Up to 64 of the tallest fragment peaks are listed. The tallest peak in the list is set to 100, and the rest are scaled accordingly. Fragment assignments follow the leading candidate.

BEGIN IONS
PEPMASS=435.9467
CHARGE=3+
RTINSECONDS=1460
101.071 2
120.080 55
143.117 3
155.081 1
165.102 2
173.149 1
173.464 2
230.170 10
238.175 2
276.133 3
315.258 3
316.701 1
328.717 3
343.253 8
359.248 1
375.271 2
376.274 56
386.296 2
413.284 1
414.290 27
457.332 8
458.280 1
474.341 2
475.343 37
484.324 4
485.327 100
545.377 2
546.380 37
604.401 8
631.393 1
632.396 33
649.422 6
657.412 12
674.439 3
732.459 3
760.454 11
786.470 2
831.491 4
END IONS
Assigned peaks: 376.274 y1 +K[TMT6plex] | 475.343 y2 +V | 238.175 y2^2+ | 546.380 y3 +A | 674.439 y4 +Q | 343.253 b1 +[TMT6plex]-L | 414.290 b2 +A | 485.327 b3 +A | 632.396 b4 +F | 760.454 b5 +Q | 831.491 b6 +A | 359.248 y1-NH3 | 657.412 y4-NH3 | 315.258 a1 | 386.296 a2 | 457.332 a3 | 604.401 a4 | 732.459 a5 | 276.133 int(FQ) | 101.071 imm(Q) | 120.080 imm(F) | 230.170 tag ion
Proposed sequence: [TMT6plex]-LAAFQAVK[TMT6plex], probability 0.99
Formula: C56[13C]8H106N12[15N]2O14 | Calculated mass: 1304.8222 Da | Precursor error: -3.0 ppm | Cleavages seen: 7 of 7 | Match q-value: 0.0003 | Protein match: Ribose-5-phosphate isomerase (CTHT_0031680, G0S4N8) | Position in protein: 25-32 | Order taken from the database: none

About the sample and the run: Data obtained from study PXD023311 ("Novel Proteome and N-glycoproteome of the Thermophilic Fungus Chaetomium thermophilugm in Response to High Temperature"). The sample analysed here came from Thermochaetoides thermophila. The sample: strain: CGMCC 3.17990; material: mycelium; medium: CCM medium; time: 3 days growth; temperature: 30, 50 and 55 °C mixed in one TMT set; fraction: 12. The proteins had been digested by trypsin. The peptide ions were fragmented by HCD; the mass spectrometer was Q Exactive Plus.